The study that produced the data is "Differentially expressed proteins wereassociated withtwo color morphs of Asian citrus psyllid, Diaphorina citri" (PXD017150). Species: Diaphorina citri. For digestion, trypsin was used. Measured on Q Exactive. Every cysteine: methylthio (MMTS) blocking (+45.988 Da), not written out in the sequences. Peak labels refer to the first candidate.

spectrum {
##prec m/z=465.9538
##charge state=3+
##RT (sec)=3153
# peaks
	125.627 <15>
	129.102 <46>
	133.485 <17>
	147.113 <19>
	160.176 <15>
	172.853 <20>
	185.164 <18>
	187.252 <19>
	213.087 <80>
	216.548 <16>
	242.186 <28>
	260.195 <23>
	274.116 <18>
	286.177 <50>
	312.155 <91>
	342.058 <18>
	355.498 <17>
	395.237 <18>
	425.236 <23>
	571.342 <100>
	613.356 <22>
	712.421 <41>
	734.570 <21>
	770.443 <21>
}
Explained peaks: 129.102 (y1-18) | 147.113 (y1) | 242.186 (b2) | 260.195 (y2) | 286.177 (y5(2+)) | 312.155 (int(PDV)) | 425.236 (int(VIPD)) | 571.342 (y5) | 613.356 (b5) | 712.421 (b6)
Candidates:
1) LKELEVIPDVIK: 99%
Modifications: none
Formula: C65H114N14O19
Error: +0.8 ppm
Matched intensity: 59%
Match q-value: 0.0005
Protein match: Uncharacterized protein LOC103511519 (LOC103511519, A0A1S3D4U3)
Residues: 472-483
Organism: Diaphorina citri
Observed mass: 1394.840 Da
Residues the ladder does not order: L1-K2, E3-E5, P8-V10